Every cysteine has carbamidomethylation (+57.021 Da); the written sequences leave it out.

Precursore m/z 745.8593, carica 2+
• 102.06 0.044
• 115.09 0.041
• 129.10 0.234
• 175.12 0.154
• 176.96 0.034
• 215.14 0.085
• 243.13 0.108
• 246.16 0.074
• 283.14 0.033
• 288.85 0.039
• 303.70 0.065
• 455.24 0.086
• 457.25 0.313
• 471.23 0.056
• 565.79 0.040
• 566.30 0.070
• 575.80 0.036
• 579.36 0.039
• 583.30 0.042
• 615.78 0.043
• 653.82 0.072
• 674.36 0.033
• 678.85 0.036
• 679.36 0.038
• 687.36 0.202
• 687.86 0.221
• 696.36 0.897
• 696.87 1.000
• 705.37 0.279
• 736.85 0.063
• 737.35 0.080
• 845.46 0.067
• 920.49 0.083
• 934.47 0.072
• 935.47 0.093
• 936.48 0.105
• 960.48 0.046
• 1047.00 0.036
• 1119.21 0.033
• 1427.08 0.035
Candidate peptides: unidentified
Neutral mass: 1489.704 Da

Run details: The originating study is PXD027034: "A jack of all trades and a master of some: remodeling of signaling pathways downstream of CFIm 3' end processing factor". The biological material was derived from Homo sapiens. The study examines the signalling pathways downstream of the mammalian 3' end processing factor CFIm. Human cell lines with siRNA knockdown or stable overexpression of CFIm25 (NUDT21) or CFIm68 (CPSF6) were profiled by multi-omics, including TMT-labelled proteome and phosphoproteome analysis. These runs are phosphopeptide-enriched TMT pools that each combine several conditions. Conditions of this sample: material: cultured cells (cell line). Instrument for these spectra: Q Exactive HF.